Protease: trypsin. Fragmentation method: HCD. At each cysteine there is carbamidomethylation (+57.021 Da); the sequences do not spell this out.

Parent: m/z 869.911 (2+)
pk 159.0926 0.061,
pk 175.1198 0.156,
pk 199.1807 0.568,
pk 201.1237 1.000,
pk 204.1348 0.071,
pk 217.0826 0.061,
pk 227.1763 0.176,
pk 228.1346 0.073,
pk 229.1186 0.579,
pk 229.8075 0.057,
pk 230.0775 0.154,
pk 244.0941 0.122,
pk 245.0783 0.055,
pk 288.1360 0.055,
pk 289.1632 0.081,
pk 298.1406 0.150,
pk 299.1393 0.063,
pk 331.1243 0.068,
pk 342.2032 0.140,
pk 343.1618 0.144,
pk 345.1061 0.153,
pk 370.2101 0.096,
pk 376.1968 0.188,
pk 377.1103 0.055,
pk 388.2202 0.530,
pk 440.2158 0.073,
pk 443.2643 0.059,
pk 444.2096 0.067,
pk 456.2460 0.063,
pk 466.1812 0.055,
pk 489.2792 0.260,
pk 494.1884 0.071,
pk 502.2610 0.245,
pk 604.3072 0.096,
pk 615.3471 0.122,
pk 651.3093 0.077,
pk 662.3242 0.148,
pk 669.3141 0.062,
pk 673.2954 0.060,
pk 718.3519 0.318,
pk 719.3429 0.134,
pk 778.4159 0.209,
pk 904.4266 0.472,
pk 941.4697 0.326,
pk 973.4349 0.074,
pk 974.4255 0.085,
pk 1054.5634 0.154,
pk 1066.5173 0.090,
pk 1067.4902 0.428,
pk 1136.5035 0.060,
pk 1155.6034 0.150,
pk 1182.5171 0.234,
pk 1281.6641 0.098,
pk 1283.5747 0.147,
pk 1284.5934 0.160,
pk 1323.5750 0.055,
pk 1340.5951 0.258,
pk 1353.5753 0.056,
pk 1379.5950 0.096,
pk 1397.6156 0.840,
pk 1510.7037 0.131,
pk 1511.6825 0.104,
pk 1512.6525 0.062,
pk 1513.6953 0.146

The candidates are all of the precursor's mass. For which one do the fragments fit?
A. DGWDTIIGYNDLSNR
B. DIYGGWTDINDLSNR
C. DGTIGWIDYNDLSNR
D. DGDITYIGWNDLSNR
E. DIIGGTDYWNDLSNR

Option E.

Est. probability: 99%
Peak labels:
* 175.1198 = y1
* 289.1632 = y2
* 376.1968 = y3
* 489.2792 = y4
* 604.3072 = y5
* 718.3519 = y6
* 904.4266 = y7
* 1067.4902 = y8
* 1182.5171 = y9
* 1283.5747 = y10
* 1340.5951 = y11
* 1397.6156 = y12
* 1510.7037 = y13
* 229.1186 = b2
* 342.2032 = b3
* 456.2460 = b5
* 444.2096 = y7-NH3^2
* 1323.5750 = y11-NH3
* 1379.5950 = y12-H2O
* 201.1237 = a2
* 217.0826 = int. TD
* 228.1346 = int. IGG
* 230.0775 = int. ND
* 331.1243 = int. GGTD
* 343.1618 = int. NDL
* 159.0926 = immonium W
Likely also present: LLDNETLYYLNPSGK [z=2] - y2 204.1348, b2 227.1763, y4 388.2202, y5 502.2610, y6 615.3471, y7 778.4159, y9 1054.5634, y10 1155.6034